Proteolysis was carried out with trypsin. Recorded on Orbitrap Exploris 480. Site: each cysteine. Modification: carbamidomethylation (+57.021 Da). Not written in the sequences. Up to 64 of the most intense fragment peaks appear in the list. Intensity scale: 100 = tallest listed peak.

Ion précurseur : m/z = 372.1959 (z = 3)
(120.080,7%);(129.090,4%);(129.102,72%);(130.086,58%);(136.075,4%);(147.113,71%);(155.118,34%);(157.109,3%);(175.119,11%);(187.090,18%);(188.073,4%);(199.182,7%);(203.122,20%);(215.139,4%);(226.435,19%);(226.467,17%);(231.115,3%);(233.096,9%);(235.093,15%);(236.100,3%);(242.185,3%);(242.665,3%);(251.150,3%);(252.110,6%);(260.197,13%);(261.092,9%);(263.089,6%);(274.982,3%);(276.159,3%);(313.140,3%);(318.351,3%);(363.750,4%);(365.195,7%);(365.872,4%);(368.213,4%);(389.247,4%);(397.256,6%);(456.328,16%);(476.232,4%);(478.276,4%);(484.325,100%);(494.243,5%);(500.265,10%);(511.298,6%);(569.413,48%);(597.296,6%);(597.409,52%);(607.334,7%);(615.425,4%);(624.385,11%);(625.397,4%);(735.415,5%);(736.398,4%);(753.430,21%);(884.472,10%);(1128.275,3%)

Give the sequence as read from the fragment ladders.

The precursor ion (m/z 372.1959, charge 3+) has a neutral mass of 1113.566 Da.

y fragments, read from the C-terminus, starting with one water and one proton (19.018):
y1 147.113: +128.095 = K
y2 260.197: +113.084 = L/I
y3 397.256: +137.059 = H
y4 511.298: +114.042 = N
y5 624.385: +113.087 = L/I
y6 753.430: +129.045 = E
y7 884.472: +131.042 = M
Taking the last y ion from MH+ leaves 230.10 = a gap that could be E + T, or M + V

Putting the steps together: (230.10 Da)MELNHLK. This is not a full sequence. Each L may be isoleucine.

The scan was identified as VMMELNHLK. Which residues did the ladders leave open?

230.10 Da is VM, whose residues add up to 230.109.
Calculated mass 1113.567 Da; observed 1113.566 Da.

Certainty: 99%
Identified fragments: y1-18 (129.102), y1-17 (130.086), y1 (147.113), a2 (203.122), b2 (231.115), y2-18 (242.185), y2 (260.197), LNH internal (365.195), y6-18(2+) (368.213), y3 (397.256), b8-17(2+) (476.232), LNHL internal (478.276), y4 (511.298), y5 (624.385), y6-18 (735.415), y6-17 (736.398), y6 (753.430), y7 (884.472)